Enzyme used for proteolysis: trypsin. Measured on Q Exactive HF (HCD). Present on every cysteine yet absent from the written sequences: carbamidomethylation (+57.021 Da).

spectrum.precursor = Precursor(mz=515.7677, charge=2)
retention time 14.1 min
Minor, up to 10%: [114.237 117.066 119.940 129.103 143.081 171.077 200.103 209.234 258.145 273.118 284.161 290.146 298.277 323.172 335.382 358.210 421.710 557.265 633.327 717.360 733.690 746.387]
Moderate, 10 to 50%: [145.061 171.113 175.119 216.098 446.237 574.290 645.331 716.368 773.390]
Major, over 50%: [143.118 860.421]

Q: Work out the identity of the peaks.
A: 175.12 is y1+, 290.15 is y2+, 446.24 is y4+, 574.29 is y5+, 645.33 is y6+, 323.17 is y6++, 716.37 is y7+, 773.39 is y8+, 860.42 is y9+, 171.11 is b2+, 258.15 is b3+, 273.12 is y2-NH3+, 557.27 is y5-NH3+, 421.71 is y9-H2O++, 143.12 is a2+, 117.07 is int(SG-CO), 143.08 is int(AA), 145.06 is int(SG), 200.10 is int(AQ), 216.10 is int(SGA)

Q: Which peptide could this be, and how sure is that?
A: GLSGAAQGVDR, 0.99

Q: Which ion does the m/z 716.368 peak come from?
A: You are looking at y7+ at m/z 716.368, which corresponds to the last 7 residues (AAQGVDR), charge 1+.